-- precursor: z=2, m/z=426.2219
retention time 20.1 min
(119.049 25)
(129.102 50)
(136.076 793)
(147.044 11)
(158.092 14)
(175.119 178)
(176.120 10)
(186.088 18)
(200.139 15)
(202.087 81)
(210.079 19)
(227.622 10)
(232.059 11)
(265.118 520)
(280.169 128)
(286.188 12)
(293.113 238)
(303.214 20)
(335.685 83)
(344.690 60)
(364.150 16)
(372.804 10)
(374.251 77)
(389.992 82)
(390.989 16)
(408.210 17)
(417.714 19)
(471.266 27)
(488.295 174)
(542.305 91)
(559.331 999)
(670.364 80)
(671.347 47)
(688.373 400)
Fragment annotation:
175.119  y1 +R
303.214  y2 +K
374.251  y3 +A
488.295  y4 +N
559.331  y5 +A
280.169  y5²⁺
688.373  y6 +E
344.690  y6²⁺
293.113  b2 +YE
364.150  b3 +A
158.092  y1-NH3
286.188  y2-NH3
471.266  y4-NH3
542.305  y5-NH3
670.364  y6-H2O
671.347  y6-NH3
335.685  y6-H2O²⁺
265.118  a2
417.714  precursor-NH3²⁺
186.088  internal-AN
200.139  internal-AK
136.076  imm(Y)
176.120  y1 isotope
Leading candidate: YEANAKR
Chance of being right: 99%
Modified residues: none | Cleavages seen: 6 of 6 | Protein match: Serine/threonine-protein kinase VRK1 (VRK1, Q99986) | Position in protein: 142-148 | Species: Homo sapiens

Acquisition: The biological source of the sample is Homo sapiens. How were the ions fragmented? By HCD.